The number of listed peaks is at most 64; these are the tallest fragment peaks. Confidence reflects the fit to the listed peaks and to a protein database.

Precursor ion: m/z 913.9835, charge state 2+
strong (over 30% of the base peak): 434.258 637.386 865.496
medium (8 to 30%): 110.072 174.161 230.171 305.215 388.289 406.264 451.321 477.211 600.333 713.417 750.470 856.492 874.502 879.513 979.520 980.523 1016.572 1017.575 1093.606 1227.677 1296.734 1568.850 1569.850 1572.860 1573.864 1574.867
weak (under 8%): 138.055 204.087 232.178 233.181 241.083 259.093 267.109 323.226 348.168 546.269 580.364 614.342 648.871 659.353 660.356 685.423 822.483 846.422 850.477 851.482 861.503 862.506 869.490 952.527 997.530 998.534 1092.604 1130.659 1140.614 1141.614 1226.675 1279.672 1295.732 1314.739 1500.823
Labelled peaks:
* 451.321 = y1+ +K(tmtpro)
* 580.364 = y2+ +E
* 637.386 = y3+ +G
* 750.470 = y4+ +I
* 879.513 = y5+ +E
* 1016.572 = y6+ +H
* 434.258 = b1+ +(tmtpro)-E
* 861.503 = y5-H2O+
* 1295.732 = y9-H3PO4+
* 600.333 = b3-H3PO4+
* 713.417 = b4-H3PO4+
* 850.477 = b5-H3PO4+
* 979.520 = b6-H3PO4+
* 1092.604 = b7-H3PO4+
* 406.264 = a1+
* 110.072 = Imm-H
* 305.215 = tag ion
* 851.482 = b5-H3PO4+ M+1
* 862.506 = y5-H2O+ M+1
ID: (tmtpro)-EPS(ph)LHEIGEK(tmtpro), very high
Modifications: a TMTpro tag on the N-terminus, phosphorylation on S3 and a TMTpro tag on K10
Elemental formula: C65[13C]14H130N15[15N]4O27P
Intensity explained: 40%
Source protein: Fibroblast growth factor 12 (Fgf12, P61329)
Protein positions: 210-219
Organism: Mus musculus
Order not fixed by the main ion series: P2-L4

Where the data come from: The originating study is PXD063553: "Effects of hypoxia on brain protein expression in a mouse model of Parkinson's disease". The sample is from Mus musculus. Sample conditions: strain: C57BL/6J; material: substantia nigra; extract: phosphopeptide enrichment (Fe-NTA); method: TMTpro multiplex, Orbitrap LC-MS/MS; mixed conditions: alpha-synuclein monomer or preformed fibril injection, normoxia (21% oxygen) or hypoxia (11% oxygen). Protein cleavage by trypsin. Fragmentation was carried out by HCD.